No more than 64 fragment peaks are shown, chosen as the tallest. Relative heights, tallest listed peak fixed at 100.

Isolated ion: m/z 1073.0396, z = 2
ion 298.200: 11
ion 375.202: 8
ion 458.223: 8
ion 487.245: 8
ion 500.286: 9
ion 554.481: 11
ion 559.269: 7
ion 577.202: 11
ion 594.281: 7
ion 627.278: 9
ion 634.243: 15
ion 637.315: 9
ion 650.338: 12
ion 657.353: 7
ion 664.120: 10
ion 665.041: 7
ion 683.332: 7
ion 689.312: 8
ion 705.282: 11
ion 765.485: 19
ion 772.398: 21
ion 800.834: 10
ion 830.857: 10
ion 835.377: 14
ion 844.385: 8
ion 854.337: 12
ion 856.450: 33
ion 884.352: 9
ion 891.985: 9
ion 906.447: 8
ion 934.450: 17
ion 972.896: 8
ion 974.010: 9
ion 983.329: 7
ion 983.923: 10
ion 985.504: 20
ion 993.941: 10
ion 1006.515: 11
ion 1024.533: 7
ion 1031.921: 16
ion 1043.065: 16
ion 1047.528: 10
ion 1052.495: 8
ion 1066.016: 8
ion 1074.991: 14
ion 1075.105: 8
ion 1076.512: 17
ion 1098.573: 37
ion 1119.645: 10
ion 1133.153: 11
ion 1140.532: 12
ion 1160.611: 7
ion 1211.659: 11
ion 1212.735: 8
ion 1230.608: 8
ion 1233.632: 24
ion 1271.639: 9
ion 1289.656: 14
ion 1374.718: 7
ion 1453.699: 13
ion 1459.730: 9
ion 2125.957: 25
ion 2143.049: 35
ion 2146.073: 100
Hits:
#1 VEGAETLAYLIEPDVELQR (prob. 0.90)
Modified residues: none | Calculated mass: 2144.1001 Da | Matched intensity: 20% | Bond coverage: 5 of 18 | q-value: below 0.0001 | Source protein: Armadillo repeat-containing protein 8 (ARMC8, Q8IUR7) | Position in protein: 298-316 | Organism: Homo sapiens | Order not fixed by the main ion series: V1-A8, P13-R19
Assigned peaks: 1098.573 (y9); 856.450 (y7); 985.504 (y8); 934.450 (b9); 1289.656 (b12); 1211.659 (y10); 1047.528 (b10); 1271.639 (b12-H2O); 906.447 (a9); 1374.718 (y11); 1160.611 (b11)

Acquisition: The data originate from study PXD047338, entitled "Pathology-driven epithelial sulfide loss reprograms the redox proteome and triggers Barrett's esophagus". In terms of species, the sample is from Homo sapiens. Biopsies lysed in HEN buffer with NBF-Cl; persulfidated proteins enriched (dimedone-based switch) or total proteome after methanol/chloroform precipitation; trypsin digestion, HLB desalting; nanoLC C18 gradient, timsTOF Pro 2 PASEF DDA; PEAKS Online. The protease here was trypsin. The instrument was timsTOF Pro 2.